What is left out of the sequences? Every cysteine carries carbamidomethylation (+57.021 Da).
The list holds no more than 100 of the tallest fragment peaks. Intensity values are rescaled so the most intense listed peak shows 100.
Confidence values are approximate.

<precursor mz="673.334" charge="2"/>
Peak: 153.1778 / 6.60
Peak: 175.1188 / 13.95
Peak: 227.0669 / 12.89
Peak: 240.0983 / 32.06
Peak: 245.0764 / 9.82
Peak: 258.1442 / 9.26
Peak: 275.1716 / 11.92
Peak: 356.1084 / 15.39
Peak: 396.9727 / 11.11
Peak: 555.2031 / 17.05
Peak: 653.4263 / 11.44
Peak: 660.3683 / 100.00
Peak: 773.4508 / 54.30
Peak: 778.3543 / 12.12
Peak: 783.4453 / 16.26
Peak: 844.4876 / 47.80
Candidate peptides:
1. EDEQALGSQLQK - high
PTMs: none | Bonds covered: 5 of 11 | Protein match: Myosin-7 (Myh7, Q91Z83) | Protein positions: 1095-1106 | Protein's organism: Mus musculus | Measured neutral mass: 1344.653 Da | Specificity: one end was not made by the enzyme | Order not fixed by the main ion series: E1-D2, E3-Q4, G7-L10, Q11-K12
Peak labels: 660.3683 y6; 773.4508 y7; 844.4876 y8; 555.2031 b5-H2O; 356.1084 b3-H2O; 227.0669 b2-H2O; 275.1716 y2; 245.0764 b2; 258.1442 y2-NH3

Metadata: The sample analysed here came from Mus musculus. The sample: material: soleus muscle fiber sarcoplasm, laser-microdissected; extract: tryptic digest. Enzyme used for proteolysis: trypsin. The experiment used Q Exactive as its mass spectrometer.